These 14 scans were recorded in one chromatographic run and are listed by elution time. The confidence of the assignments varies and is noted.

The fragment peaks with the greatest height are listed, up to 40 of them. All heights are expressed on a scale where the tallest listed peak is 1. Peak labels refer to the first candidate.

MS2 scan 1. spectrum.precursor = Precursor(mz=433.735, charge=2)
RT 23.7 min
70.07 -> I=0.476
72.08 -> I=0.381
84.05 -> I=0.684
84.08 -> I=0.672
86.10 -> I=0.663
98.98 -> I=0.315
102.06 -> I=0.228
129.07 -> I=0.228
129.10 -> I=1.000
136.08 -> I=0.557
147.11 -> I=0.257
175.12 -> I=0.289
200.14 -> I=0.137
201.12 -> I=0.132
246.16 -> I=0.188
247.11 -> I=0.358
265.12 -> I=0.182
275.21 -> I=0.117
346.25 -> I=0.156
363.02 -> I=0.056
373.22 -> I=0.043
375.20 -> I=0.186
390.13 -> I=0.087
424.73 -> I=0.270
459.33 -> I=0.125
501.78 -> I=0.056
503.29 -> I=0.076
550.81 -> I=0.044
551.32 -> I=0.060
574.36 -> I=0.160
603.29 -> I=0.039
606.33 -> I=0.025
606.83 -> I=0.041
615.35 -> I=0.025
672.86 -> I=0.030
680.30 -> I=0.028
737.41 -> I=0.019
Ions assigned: 147.11 = y1 +K, 275.21 = y2 +K, 346.25 = y3 +A, 459.33 = y4 +L, 574.36 = y5 +D, 737.41 = y6 +Y, 129.10 = y1-H2O, 390.13 = b3-H2O, 102.06 = a1, 265.12 = a2, 424.73 = parent-H2O++, 84.05 = imm E-H2O, 84.08 = imm K-NH3, 86.10 = imm L/I, 136.08 = imm Y
Match: EYDLAKK
Reliability: very strong
Competing matches: nothing close
PTMs: none | Matched intensity: 62% | Order taken from the database: none

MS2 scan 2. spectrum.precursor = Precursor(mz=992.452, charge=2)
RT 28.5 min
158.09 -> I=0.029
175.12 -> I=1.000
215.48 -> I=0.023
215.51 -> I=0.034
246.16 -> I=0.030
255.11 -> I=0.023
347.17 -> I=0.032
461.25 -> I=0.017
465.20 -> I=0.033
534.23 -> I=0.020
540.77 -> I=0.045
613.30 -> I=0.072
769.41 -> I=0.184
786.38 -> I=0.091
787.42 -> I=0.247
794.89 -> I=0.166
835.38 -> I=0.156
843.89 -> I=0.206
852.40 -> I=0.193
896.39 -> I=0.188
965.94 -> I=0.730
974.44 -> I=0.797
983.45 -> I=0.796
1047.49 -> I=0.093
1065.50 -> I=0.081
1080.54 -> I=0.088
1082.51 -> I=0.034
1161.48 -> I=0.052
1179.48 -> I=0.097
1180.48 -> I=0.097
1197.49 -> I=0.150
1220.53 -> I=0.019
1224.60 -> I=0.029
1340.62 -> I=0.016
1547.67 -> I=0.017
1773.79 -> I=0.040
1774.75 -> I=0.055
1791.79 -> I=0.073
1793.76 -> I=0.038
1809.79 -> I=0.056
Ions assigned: 175.12 = y1 +R, 347.17 = y3 +GD, 787.42 = y8, 1065.50 = y10 +YD, 534.23 = b4, 1197.49 = b10, 1809.79 = b17, 158.09 = y1-NH3, 769.41 = y8-H2O, 1047.49 = y10-H2O, 1220.53 = y12-NH3, 794.89 = y15-H2O++, 852.40 = y16-H2O++, 1179.48 = b10-H2O, 1180.48 = b10-NH3, 1791.79 = b17-H2O, 896.39 = b17-H2O++, 983.45 = parent-H2O++
Match: FDDRGRGDYDGIGGRGDR
Reliability: strong
Competing matches: nothing close
PTMs: none | Matched intensity: 57% | Order taken from the database: F1-R4, G5-D8, Y9-D10, G11-R15, G16-D17

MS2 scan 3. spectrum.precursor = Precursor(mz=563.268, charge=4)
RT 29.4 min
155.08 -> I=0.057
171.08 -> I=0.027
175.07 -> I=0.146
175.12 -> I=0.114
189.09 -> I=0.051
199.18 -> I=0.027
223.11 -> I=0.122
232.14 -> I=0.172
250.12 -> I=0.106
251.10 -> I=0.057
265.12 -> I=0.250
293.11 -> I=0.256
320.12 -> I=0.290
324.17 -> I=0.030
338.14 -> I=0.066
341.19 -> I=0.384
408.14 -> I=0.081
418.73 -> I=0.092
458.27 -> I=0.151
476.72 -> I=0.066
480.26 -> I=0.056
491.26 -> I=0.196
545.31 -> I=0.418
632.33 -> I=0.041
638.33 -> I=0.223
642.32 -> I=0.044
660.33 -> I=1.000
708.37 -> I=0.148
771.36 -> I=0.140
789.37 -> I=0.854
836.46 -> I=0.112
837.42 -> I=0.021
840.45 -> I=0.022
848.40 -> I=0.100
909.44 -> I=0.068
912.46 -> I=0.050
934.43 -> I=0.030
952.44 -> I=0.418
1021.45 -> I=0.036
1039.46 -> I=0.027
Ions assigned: 175.12 = y1 +R, 491.26 = y4 +SQT, 638.33 = y5 +F, 837.42 = y8 +GAA, 934.43 = y10-NH3, 909.44 = b9-H2O
Match: IEKDVGGNNGGSGNGGGAAFSQTR
Reliability: weak
Competing matches: nothing close

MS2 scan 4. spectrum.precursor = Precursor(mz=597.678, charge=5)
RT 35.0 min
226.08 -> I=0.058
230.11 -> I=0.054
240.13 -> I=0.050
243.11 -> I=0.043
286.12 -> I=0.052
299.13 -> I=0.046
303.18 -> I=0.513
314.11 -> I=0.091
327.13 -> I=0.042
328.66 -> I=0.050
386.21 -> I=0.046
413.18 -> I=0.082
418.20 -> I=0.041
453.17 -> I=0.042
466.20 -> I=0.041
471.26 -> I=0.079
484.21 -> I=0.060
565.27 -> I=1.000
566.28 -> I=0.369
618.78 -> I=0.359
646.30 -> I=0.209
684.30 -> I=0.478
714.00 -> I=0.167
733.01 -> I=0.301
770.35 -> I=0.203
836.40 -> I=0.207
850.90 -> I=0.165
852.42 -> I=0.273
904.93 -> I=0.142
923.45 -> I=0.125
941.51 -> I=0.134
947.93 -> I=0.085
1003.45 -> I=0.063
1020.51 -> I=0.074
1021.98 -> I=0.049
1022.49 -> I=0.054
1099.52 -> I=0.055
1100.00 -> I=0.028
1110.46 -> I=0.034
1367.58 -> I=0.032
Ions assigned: 303.18 = y2 +QR, 418.20 = y3 +D, 328.66 = y5++ +HT, 836.40 = y14++, 904.93 = y15++ +H, 1021.98 = y17++ +AY, 714.00 = y18+++ +P, 733.01 = y19+++ +G, 243.11 = b2 +QN, 226.08 = b2-NH3, 327.13 = b3-NH3
Match: QNTGSATQGPAYHGVNRTDEMLHTDQR
Reliability: strong
Competing matches: nothing close
PTMs: none | Matched intensity: 27% | Order taken from the database: Q1-N2, T3-Q8, A11-Y12, G14-L22, H23-T24, Q26-R27

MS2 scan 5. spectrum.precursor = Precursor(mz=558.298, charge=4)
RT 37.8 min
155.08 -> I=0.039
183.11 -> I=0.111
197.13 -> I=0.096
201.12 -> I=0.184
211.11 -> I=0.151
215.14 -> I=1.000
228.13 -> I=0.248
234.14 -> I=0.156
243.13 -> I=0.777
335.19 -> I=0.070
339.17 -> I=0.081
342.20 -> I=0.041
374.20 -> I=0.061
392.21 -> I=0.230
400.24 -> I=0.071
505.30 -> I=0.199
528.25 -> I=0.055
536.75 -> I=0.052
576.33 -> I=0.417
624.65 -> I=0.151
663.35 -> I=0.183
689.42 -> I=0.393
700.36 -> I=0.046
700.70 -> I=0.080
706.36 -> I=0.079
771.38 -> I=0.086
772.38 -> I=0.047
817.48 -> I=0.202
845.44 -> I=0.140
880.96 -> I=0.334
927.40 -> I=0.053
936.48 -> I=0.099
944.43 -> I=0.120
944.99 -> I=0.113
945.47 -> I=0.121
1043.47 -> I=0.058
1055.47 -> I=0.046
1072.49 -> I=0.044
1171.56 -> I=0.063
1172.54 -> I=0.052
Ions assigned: 234.14 = y2 +SK, 335.19 = y3 +T, 392.21 = y4 +G, 505.30 = y5 +L, 576.33 = y6 +A, 689.42 = y7 +I, 817.48 = y8 +Q, 845.44 = y15++, 880.96 = y16++ +A, 944.99 = y17++ +Q, 663.35 = y18+++ +V, 243.13 = b2 +LE, 342.20 = b3 +V, 1171.56 = b10, 771.38 = b13++ +NKQ, 374.20 = y4-H2O, 400.24 = y8-H2O++, 936.48 = y17-NH3++, 215.14 = a2, 228.13 = internal VQ
Match: LEVQATDREENKQIALGTSK
Reliability: very strong
Competing matches: nothing close
PTMs: none | Matched intensity: 75% | Order taken from the database: L1-E2, T6-E10, N11-K12, S19-K20

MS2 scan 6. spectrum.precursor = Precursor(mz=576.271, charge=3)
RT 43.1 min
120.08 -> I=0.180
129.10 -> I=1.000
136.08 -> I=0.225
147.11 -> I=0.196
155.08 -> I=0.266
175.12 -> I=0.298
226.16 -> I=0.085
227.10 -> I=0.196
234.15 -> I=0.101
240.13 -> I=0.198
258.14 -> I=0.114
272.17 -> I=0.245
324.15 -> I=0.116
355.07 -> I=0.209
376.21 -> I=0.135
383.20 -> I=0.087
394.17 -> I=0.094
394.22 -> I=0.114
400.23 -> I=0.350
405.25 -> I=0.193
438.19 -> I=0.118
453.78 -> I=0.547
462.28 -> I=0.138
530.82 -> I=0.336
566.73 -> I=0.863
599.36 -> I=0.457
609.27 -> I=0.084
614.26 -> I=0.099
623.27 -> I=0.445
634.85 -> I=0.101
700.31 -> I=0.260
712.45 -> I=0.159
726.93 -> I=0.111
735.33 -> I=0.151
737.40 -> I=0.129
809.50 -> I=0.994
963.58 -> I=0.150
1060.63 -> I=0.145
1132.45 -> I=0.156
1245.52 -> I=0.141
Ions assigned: 147.11 = y1 +K, 234.15 = y2 +S, 737.40 = y6, 735.33 = y12++, 258.14 = b2 +KE, 129.10 = y1-H2O, 240.13 = b2-H2O, 120.08 = imm F
Match: KEPEFDDEPKFMSK
Reliability: strong
Competing matches: nothing close
PTMs: none | Matched intensity: 21% | Order taken from the database: K1-E2, P3-E8, P9-M12
Probable co-eluting peptide: HWNHPDSEELPGPPIAKPQR (4+), giving 175.12 = y1, 324.15 = b2, 400.23 = y3, 438.19 = b3, 599.36 = y5, 712.45 = y6, 809.50 = y7, 963.58 = y9, 1060.63 = y10, 1132.45 = b9, 1245.52 = b10

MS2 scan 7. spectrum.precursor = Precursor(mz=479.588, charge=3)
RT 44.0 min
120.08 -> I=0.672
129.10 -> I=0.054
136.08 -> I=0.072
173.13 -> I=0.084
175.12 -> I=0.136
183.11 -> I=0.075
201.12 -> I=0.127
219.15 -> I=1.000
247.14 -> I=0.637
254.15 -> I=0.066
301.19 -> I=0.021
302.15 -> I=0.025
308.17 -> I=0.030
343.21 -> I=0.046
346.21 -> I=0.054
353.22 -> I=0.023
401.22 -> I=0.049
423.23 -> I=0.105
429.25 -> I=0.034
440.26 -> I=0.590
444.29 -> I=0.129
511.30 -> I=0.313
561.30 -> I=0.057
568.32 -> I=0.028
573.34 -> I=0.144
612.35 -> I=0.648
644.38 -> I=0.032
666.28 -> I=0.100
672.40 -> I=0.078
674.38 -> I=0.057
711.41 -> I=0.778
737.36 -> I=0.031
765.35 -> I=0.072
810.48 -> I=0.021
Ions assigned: 175.12 = y1 +R, 444.29 = y4 +GVI, 573.34 = y5 +E, 672.40 = y6 +V, 308.17 = b3 +AHV, 666.28 = b7, 765.35 = b8 +V, 810.48 = y8-H2O, 737.36 = a8
Match: AHVEGDGVVEGVIR
Reliability: strong
Competing matches: nothing close
PTMs: none | Matched intensity: 12% | Order taken from the database: A1-V3, E4-G7, G11-I13
Probable co-eluting peptide: FVVTAPPAR (2+), giving 247.14 = b2, 343.21 = y3, 346.21 = b3, 440.26 = y4, 511.30 = y5, 612.35 = y6, 711.41 = y7

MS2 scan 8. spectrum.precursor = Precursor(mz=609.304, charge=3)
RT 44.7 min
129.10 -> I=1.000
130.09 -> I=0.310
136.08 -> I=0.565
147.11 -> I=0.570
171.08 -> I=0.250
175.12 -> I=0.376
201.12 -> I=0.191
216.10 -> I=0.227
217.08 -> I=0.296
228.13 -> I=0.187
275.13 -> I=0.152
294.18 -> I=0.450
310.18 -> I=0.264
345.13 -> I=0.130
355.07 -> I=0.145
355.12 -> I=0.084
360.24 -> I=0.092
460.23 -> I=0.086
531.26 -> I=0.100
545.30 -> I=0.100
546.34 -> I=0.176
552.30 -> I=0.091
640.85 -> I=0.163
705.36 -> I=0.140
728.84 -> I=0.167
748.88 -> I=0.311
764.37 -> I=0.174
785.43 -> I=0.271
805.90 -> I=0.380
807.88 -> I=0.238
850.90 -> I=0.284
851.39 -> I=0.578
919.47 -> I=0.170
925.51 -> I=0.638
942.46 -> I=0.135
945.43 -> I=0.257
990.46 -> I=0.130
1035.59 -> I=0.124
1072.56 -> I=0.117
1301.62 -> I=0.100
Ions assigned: 147.11 = y1 +K, 310.18 = y2 +Y, 552.30 = y4 +EL, 640.85 = y10++, 705.36 = y11++ +E, 748.88 = y12++ +S, 805.90 = y13++ +N, 216.10 = b2 +NT, 129.10 = y1-H2O, 130.09 = y1-NH3, 136.08 = imm Y
Match: NTNSETRETLQELYK
Reliability: very strong
Competing matches: nothing close
PTMs: none | Matched intensity: 39% | Order taken from the database: N1-T2, T6-Q11, E12-L13

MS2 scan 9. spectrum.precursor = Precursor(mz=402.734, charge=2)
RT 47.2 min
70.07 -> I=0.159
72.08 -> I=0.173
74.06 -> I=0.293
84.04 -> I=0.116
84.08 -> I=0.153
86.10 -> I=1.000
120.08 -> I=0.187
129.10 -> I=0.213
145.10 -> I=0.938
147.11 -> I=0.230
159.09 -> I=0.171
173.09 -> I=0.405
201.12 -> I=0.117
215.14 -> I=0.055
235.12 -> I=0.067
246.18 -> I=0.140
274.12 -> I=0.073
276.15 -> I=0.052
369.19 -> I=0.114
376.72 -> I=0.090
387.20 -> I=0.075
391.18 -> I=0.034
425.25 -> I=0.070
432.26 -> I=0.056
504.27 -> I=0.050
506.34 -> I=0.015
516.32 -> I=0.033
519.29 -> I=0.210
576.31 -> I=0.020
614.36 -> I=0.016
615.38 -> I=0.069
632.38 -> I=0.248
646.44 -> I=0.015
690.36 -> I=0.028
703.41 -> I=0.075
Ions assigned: 147.11 = y1 +K, 246.18 = y2 +V, 432.26 = y3 +W, 519.29 = y4 +S, 632.38 = y5 +L, 703.41 = y6 +A, 173.09 = b2 +TA, 129.10 = y1-H2O, 614.36 = y5-H2O, 74.06 = a1, 145.10 = a2, 201.12 = internal LS, 274.12 = internal SW, 369.19 = internal LSW-H2O, 387.20 = internal LSW, 72.08 = imm V, 84.08 = imm K-NH3, 86.10 = imm L/I, 159.09 = imm W
Match: TALSWVK
Reliability: very strong
Competing matches: nothing close
PTMs: none | Matched intensity: 82% | Order taken from the database: none

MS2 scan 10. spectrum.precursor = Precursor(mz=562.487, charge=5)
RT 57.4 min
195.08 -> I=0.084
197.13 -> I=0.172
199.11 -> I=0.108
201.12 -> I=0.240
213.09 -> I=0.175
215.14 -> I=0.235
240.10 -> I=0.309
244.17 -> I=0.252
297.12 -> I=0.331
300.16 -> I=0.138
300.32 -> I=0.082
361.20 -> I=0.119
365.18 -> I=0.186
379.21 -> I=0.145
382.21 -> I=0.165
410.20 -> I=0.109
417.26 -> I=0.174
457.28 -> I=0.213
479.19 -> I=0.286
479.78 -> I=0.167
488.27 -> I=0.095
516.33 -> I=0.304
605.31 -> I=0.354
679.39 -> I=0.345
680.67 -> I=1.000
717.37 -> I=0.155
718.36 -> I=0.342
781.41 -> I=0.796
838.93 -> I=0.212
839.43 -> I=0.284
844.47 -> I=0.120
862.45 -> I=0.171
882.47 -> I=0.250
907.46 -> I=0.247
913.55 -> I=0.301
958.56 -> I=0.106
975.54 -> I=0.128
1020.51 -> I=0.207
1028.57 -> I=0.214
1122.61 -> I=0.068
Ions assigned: 417.26 = y3 +NRK, 516.33 = y4 +V, 679.39 = y5 +Y, 781.41 = y12++, 838.93 = y13++ +D, 907.46 = y14++ +H, 605.31 = y14+++, 1020.51 = y16++ +PE, 680.67 = y16+++, 718.36 = y17+++ +L, 240.10 = b2-H2O, 297.12 = b3-H2O, 410.20 = b4-H2O, 213.09 = internal DP, 300.16 = internal GLE, 479.19 = internal PEHD, 839.43 = y13++ iso1
Match: EQGLEVLPEHDPIRDQSWYVNRK
Reliability: strong
Competing matches: nothing close
PTMs: none | Matched intensity: 60% | Order taken from the database: E1-V6, P8-E9, P12-W18, N21-K23

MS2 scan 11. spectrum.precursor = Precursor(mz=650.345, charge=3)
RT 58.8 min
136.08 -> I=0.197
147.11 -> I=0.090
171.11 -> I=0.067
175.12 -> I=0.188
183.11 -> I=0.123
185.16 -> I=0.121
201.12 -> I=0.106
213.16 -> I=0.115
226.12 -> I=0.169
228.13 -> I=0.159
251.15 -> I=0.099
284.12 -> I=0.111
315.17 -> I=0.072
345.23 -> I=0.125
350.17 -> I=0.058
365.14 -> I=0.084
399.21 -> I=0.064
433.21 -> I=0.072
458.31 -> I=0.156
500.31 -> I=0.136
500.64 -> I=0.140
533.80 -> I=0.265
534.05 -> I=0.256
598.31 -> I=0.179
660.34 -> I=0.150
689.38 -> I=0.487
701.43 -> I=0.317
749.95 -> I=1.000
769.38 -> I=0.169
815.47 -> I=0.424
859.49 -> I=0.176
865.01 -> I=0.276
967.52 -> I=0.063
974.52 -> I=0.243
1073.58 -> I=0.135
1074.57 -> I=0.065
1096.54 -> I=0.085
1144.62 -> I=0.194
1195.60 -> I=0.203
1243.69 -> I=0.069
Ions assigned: 147.11 = y1 +K, 689.38 = y6, 859.49 = y8 +GL, 974.52 = y9 +D, 1073.58 = y10 +V, 1144.62 = y11 +A, 1243.69 = y12 +V, 228.13 = b2 +IN, 315.17 = b3 +S, 350.17 = internal SYV, 365.14 = internal NSY, 136.08 = imm Y
Match: INSYVEVAVDGLPSETKK
Reliability: very strong
Competing matches: nothing close
PTMs: none | Matched intensity: 27% | Order taken from the database: I1-N2, Y4-E6, G11-L12, P13-K17

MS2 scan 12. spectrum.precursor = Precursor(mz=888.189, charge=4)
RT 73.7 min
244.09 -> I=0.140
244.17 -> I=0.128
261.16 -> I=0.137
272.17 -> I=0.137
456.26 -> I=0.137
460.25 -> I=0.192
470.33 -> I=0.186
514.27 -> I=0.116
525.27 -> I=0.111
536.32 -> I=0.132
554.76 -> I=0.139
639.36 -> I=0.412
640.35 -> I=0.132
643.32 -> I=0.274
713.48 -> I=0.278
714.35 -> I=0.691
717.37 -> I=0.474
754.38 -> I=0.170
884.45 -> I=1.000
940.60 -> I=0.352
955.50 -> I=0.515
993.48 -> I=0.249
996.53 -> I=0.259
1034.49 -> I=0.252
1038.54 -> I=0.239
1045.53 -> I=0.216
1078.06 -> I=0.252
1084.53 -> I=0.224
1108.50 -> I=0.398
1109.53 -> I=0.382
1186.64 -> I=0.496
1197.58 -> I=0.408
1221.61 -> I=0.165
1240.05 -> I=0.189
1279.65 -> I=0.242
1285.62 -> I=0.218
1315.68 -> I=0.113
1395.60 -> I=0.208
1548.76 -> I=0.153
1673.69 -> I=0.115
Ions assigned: 470.33 = y4, 713.48 = y6 +SR, 940.60 = y8 +NL, 536.32 = y9++ +M, 996.53 = y17++, 1078.06 = y18++ +Y, 1221.61 = y21++ +ASE, 456.26 = b5, 717.37 = b8 +GGF, 993.48 = b10 +FE, 1108.50 = b11 +D, 554.76 = b11++, 1395.60 = b14 +ASE, 1673.69 = b16 +YD, 1240.05 = b23++
Match: KGQAAGGFFEDASEYDKSLSFQDMNLSRPLLK
Reliability: strong
Competing matches: nothing close
PTMs: none | Matched intensity: 33% | Order taken from the database: K1-A5, G6-F8, F9-E10, A12-E14, K17-D23, N25-L26, S27-R28, P29-K32

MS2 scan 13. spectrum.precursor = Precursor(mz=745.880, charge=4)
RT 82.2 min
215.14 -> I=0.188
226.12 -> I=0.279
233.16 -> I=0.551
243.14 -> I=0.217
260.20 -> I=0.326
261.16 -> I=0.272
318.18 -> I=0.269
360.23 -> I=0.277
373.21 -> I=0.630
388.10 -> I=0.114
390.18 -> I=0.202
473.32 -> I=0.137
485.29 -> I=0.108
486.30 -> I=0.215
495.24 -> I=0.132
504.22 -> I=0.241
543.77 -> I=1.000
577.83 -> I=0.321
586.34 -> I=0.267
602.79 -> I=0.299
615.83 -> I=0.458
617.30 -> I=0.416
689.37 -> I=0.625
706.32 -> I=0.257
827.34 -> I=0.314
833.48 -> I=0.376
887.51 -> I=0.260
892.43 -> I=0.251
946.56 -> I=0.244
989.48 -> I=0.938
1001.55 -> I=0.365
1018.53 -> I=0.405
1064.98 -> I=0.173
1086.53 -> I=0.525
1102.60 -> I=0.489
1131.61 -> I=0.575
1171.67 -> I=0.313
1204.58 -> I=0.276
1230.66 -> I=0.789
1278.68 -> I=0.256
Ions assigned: 260.20 = y2 +LK, 706.32 = y6, 892.43 = y8 +SV, 989.48 = y9 +P, 495.24 = y9++, 1086.53 = y10 +P, 543.77 = y10++, 390.18 = b3 +NFQ, 504.22 = b4 +N, 617.30 = b5 +I, 373.21 = internal SATL
Match: NFQNIFPPSATLHLSNIPPSVSEDDLK
Reliability: strong
Competing matches: nothing close
PTMs: none | Matched intensity: 34% | Order taken from the database: N1-Q3, F6-I17, S20-V21, S22-D25, L26-K27

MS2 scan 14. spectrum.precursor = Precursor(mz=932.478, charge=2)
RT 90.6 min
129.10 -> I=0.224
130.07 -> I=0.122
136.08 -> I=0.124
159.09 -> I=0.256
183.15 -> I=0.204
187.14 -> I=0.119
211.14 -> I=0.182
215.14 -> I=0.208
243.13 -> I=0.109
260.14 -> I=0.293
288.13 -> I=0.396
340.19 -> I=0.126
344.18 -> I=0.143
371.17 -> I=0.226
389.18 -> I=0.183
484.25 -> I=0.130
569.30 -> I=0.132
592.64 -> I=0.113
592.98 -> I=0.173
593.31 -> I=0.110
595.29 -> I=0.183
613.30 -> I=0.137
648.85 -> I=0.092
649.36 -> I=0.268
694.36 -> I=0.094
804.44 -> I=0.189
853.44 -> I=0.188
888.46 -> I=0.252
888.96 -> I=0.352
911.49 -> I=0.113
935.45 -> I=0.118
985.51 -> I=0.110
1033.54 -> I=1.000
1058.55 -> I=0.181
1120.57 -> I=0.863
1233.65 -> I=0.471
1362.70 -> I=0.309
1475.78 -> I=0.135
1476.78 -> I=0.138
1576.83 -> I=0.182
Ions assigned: 595.29 = y5, 694.36 = y6 +V, 1033.54 = y9 +PEL, 1120.57 = y10 +S, 1233.65 = y11 +L, 1362.70 = y12 +E, 1475.78 = y13 +L, 1576.83 = y14 +T, 288.13 = b2 +TW, 389.18 = b3 +T, 371.17 = b3-H2O, 484.25 = b4-H2O, 613.30 = b5-H2O, 260.14 = a2, 187.14 = internal TL-CO, 215.14 = internal TL, 243.13 = internal LE, 340.19 = internal PEL, 344.18 = internal TLE, 159.09 = imm W, 1476.78 = y13 iso1
Match: TWTLELSPELVSMTTR
Reliability: very strong
Competing matches: nothing close
PTMs: none | Matched intensity: 64% | Order taken from the database: T1-W2, P8-L10, S12-R16

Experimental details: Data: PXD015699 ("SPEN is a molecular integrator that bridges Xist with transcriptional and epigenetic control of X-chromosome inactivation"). organism=Mus musculus. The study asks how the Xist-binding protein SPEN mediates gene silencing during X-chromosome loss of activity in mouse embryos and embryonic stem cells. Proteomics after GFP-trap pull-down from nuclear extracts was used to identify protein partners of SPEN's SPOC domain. Digestion enzyme: trypsin. These are HCD spectra acquired on Q Exactive HF-X.